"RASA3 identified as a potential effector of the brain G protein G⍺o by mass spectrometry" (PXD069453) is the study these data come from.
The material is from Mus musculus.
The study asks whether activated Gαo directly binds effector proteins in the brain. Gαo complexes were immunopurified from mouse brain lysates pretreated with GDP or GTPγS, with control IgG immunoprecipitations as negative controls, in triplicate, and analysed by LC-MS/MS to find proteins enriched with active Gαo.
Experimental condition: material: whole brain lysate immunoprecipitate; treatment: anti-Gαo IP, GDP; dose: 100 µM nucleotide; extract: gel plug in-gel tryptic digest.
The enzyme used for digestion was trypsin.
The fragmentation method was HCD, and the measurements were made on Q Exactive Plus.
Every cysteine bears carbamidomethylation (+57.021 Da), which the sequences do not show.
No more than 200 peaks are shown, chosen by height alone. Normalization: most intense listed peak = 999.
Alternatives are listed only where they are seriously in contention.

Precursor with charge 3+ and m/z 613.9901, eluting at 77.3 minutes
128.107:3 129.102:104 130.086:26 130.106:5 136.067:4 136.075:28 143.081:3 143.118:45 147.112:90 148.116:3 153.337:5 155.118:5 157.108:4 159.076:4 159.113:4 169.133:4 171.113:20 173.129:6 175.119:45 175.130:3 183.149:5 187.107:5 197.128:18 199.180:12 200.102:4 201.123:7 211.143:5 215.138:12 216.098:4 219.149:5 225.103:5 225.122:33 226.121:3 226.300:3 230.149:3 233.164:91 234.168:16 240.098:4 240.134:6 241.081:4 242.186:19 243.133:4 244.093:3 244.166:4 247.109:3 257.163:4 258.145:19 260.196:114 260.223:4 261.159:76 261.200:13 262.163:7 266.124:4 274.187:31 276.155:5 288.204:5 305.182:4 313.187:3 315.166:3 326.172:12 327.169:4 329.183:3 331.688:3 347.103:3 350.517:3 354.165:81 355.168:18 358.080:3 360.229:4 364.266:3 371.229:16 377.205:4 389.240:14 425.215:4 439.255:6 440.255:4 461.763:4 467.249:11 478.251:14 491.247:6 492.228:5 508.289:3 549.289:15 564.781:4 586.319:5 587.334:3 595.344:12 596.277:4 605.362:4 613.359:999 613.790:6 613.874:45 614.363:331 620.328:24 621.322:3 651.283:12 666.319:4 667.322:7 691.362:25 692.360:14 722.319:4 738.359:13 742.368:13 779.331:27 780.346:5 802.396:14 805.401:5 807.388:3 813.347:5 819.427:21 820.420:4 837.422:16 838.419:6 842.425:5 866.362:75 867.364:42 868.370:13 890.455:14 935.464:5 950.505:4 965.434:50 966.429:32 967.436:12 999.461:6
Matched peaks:
129.102 y1-H2O
147.112 y1
143.118 a2
130.086 y1-NH3
691.362 y7
620.328 y6
819.427 y8
171.113 b2
258.145 b3
371.229 b4
837.422 b8
549.289 y5
890.455 y9
802.396 y8-NH3
692.360 y7+i
478.251 y4
838.419 b8+i
240.134 b3-H2O
276.155 y2
130.106 y1-H2O+i
950.505 b9
425.215 int(SLSH)
377.205 y3
315.166 int(AAAT)
313.187 int(LAQ)
230.149 a3
148.116 y1+i
First choice: GISLSHQNLAQAAATTEK
P(correct): 0.99
Modifications: none; Formula: C77H130N24O28; Matched intensity: 17%; Cleavages seen: 13 of 17; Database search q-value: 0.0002; Taxon: Mus musculus; Neutral mass: 1838.948 Da